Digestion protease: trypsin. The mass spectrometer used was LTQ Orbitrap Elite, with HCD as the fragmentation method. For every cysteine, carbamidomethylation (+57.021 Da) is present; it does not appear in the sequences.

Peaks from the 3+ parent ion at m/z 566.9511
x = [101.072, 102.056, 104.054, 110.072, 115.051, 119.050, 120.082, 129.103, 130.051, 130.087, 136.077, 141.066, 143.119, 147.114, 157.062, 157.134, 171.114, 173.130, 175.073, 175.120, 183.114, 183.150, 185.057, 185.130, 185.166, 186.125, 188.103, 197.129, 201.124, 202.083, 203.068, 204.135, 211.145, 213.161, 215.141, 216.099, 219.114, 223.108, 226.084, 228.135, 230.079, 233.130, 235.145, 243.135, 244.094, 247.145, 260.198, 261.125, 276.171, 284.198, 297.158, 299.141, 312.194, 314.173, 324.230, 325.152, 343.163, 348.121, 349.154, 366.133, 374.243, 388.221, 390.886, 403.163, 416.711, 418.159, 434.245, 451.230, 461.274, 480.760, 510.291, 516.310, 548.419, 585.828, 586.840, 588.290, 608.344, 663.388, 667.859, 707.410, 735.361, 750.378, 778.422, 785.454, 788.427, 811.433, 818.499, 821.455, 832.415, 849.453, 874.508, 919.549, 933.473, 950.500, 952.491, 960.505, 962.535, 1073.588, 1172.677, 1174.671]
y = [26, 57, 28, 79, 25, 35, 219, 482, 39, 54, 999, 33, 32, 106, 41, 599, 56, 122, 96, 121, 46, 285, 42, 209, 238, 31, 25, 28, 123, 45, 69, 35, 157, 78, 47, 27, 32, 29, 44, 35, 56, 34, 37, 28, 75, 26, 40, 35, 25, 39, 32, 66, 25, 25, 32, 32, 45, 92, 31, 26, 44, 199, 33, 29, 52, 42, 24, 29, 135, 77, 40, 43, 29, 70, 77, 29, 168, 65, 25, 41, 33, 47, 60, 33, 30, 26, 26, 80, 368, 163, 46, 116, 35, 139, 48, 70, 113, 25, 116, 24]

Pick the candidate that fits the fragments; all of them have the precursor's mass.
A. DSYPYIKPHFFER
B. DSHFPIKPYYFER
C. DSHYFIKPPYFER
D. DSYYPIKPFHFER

Choice D, DSYYPIKPFHFER.

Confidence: 99%
Explained peaks: imm E 102.056 | imm H 110.072 | imm F 120.082 | imm Y 136.077 | a2 175.073 | y1 175.120 | b2-H2O 185.057 | b2 203.068 | b3-H2O 348.121 | b3 366.133 | y6++ 416.711 | y3 451.230 | y7++ 480.760 | y9++ 585.828 | y4 588.290 | y5 735.361 | y6 832.415 | y7 960.505 | y8 1073.588
Probable second peptide in the scan: AIENVFSNIK [z=2] - y1 147.114 | b2 185.130 | y2 260.198 | b3 314.173 | y3 374.243 | y4 461.274 | y5 608.344 | y6 707.410 | y7 821.455 | y8 950.500